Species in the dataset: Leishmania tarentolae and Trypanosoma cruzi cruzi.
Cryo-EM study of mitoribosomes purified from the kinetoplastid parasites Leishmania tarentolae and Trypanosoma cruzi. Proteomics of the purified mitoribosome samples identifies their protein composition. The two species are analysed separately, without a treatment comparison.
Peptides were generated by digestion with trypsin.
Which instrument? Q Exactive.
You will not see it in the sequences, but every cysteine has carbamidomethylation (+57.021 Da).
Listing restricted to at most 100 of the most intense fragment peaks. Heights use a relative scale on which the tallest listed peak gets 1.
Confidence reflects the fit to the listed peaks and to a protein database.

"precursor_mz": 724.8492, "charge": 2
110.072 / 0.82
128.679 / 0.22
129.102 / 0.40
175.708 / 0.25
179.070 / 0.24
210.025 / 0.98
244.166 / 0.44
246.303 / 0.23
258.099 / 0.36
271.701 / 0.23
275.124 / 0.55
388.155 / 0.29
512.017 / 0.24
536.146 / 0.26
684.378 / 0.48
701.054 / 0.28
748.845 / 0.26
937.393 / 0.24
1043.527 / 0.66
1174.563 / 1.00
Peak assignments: 1174.56: y10, 110.07: imm H, 1043.53: y9, 275.12: b2, 684.38: y6, 388.16: b3-18
Proposed peptide: HHMMLDGQINPR 90%
Formula: C60H97N21O17S2; Precursor error: +1.8 ppm; Bond coverage: 3 of 11; Measured neutral mass: 1447.684 Da